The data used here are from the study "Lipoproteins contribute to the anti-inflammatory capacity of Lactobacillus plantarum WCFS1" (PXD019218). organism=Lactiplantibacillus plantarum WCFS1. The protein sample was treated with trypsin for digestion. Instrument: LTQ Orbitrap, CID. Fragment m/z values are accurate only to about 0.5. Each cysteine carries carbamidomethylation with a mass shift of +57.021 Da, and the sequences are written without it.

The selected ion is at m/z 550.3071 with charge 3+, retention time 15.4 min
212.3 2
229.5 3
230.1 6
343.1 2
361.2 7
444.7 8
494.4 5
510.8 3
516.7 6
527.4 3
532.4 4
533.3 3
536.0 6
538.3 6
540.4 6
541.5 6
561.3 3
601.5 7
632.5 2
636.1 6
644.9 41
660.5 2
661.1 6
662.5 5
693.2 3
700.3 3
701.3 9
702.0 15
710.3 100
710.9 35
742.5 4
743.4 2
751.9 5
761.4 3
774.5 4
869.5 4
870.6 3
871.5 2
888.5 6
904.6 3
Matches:
#1 TKMSITVNNNGKITK (99%)
Chemical formula: C69H125N21O23S | Theoretical neutral mass: 1647.8978 Da | Error: +1.0 ppm | From protein: Lipoprotein, FMN-binding protein (lp_1070, F9UMN8) | Residues: 77-91 | Precursor neutral mass: 1647.899 Da | Stretches of unproven order: T1-K2, M3-S4, N10-T14
Fragment ions:
ion	m/z
y8^2	444.7
y9^2	494.4
b5	561.3
y11^2	601.5
y12^2 or b12^2	644.9
y6	660.5
b6	662.5
b13^2 or y13-H2O^2	701.3
y13^2	710.3
b14^2	751.9
b7	761.4
y8	888.5